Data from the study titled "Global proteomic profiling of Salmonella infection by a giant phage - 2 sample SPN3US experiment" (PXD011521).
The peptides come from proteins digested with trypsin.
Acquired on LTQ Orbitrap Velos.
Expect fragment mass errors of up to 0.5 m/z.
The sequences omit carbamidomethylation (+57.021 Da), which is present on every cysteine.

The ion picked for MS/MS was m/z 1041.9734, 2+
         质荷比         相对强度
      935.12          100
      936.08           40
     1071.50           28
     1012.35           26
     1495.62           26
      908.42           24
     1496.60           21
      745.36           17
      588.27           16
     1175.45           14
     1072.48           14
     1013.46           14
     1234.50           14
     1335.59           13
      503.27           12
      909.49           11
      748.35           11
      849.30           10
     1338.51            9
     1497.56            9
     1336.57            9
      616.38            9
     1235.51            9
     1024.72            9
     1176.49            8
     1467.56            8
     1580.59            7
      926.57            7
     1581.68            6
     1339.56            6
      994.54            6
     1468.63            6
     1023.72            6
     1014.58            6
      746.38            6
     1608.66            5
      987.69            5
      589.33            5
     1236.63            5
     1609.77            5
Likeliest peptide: VDPYLCTYYYEINNQK (99%)
Chemical formula: C95H135N21O30S; Monoisotopic mass: 2081.9404 Da; Measured neutral mass: 2081.932 Da; Residues whose order the peaks leave open: V1-D2, P3-Y4, N13-K16
Ion assignments:
y4	503.27
b5	588.27
b5 isotope	589.33
y5	616.38
y6	745.36
y6 isotope	746.38
b6	748.35
b7	849.30
y7	908.42
y7 isotope	909.49
y14²⁺	935.12
b8-H2O	994.54
b8	1012.35
b8 isotope	1013.46
y8	1071.50
y8 isotope	1072.48
b9	1175.45
b9 isotope	1176.49
y9	1234.50
y9 isotope	1235.51
y10	1335.59
y10 isotope	1336.57
b10	1338.51
b10 isotope	1339.56
b11	1467.56
b11 isotope	1468.63
y11	1495.62
y11 isotope	1496.60
b12	1580.59
b12 isotope	1581.68
y12	1608.66
y12 isotope	1609.77